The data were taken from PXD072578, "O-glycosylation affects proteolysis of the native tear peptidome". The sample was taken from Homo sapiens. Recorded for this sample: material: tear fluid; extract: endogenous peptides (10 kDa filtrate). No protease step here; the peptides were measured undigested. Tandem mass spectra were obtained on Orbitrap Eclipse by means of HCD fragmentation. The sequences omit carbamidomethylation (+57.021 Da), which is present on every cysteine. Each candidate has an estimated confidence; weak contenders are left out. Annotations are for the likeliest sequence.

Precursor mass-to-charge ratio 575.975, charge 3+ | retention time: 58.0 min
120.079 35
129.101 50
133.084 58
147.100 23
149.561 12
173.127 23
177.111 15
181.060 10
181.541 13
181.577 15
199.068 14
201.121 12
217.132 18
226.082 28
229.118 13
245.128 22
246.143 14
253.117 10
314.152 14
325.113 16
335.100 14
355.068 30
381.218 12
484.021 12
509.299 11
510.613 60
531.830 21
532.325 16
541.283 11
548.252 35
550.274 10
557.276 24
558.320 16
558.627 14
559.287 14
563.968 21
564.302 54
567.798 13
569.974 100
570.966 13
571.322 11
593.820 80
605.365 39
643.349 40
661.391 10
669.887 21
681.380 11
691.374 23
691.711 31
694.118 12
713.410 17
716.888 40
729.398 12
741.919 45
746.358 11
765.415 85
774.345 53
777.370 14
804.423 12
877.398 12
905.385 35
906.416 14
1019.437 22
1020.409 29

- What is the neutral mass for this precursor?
  A neutral mass of 1724.903 Da follows from (m/z − 1.00728) × 3.

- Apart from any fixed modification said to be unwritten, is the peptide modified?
  Negative.

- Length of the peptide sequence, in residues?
  15 residues long.

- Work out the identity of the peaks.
    253.117 y2 +FS
  381.218 y3 +K
  509.299 y4 +K
  531.830 y9++
  605.365 y10++ +F
  669.887 y11++ +E
  713.410 y12++ +S
  741.919 y13++ +G
  661.391 y11-NH3++
  226.082 b2-H2O
  569.974 prec-H2O+++
  120.079 immonium F

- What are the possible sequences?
  1. ENGSEFAQKLLKKFS, 99%

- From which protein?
  Extracellular glycoprotein lacritin (LACRT, Q9GZZ8), residues 118 to 132.

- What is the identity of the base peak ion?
  The annotation at m/z 569.974 is prec-H2O+++, which stands for the whole peptide after loss of water.

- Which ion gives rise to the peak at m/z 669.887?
  The signal at m/z 669.887 is annotated y11++: the last 11 residues (EFAQKLLKKFS), charge 2+.

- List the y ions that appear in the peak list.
  y2, y3, y4, y9, y10, y11, y12 and y13.